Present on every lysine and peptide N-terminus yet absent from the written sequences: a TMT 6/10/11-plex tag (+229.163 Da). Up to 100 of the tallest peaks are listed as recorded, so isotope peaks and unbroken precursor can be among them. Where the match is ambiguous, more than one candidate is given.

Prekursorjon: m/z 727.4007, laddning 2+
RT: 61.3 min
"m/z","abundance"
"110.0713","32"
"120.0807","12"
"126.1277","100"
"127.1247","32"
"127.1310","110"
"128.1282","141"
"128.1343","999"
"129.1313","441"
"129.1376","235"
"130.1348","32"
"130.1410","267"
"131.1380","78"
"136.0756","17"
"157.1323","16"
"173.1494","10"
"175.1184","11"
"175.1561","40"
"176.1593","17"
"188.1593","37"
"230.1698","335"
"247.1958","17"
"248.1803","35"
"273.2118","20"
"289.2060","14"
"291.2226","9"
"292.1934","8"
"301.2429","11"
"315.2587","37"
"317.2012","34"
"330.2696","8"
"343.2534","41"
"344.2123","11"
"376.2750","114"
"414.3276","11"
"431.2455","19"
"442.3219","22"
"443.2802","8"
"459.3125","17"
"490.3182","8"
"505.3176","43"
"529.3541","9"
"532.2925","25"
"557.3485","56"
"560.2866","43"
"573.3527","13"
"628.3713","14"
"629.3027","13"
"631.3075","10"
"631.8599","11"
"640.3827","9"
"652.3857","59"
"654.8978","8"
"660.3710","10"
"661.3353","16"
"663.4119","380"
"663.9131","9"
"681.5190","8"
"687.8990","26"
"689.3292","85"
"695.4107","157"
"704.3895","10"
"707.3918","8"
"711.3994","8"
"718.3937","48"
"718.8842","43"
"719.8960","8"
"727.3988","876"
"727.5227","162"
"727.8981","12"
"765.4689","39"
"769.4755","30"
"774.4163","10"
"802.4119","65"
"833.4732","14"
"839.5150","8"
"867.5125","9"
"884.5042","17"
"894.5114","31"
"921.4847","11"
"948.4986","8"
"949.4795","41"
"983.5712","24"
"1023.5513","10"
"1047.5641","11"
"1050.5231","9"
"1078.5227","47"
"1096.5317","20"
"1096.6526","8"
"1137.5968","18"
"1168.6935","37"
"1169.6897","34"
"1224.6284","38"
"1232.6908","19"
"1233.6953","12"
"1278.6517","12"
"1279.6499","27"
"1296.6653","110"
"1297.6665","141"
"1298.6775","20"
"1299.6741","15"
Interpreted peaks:
F immonium 120.0807
reporter 126.1277
reporter 127.1247
reporter 127.1310
reporter 128.1282
reporter 128.1343
reporter 129.1313
reporter 129.1376
reporter 130.1348
reporter 130.1410
reporter 131.1380
cleaved tag 230.1698
a1 289.2060
b1 317.2012
y1 376.2750
b2 431.2455
y2 505.3176
a3 532.2925
b3 560.2866
y3 652.3857
a4 661.3353
b4 689.3292
prec-H2O++ 718.3937
prec-NH3++ 718.8842
prec++ 727.3988
prec++ M+1 727.8981
y4 765.4689
a5 774.4163
b5 802.4119
y5 894.5114
a6 921.4847
b6 949.4795
y6 1023.5513
a7 1050.5231
b7 1078.5227
y7 1137.5968
Best match: SNEELFEK
Confidence in the match: secure, 99%
PTMs: only the fixed ones
Chemical formula: C59[13C]8H106N12[15N]2O21
Calculated mass: 1452.7866 Da
Intensity explained: 69%
Bonds covered: 7 of 7
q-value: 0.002
Protein match: 26S proteasome regulatory subunit RPN6 (PF3D7_1402300, Q8IM66)
Taxon: Plasmodium falciparum

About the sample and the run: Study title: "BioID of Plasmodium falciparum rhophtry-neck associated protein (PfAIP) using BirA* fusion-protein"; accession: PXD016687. The origin of the sample is Plasmodium falciparum. The study characterises the rhoptry protein ARO and its interacting protein AIP in Plasmodium falciparum and their role in red blood cell invasion. Proximity biotinylation (DiQ-BioID) was used: parasites expressing PfAIP-2xFKBP-GFP and a mCherry-FRB-BirA* ligase were split into rapalog-treated and untreated cultures, biotinylated proteins were enriched and compared by TMT labelling. The sample: material: schizont-infected erythrocytes; genotype: PfAIP-2xFKBP-GFP with mCherry-FRB-BirA* ligase; extract: streptavidin enrichment of biotinylated proteins; method: TMT labelling, nanoLC-MS/MS Q Exactive Plus, positive DDA; mixed samples: rapalog-treated and untreated. Proteins were digested with trypsin.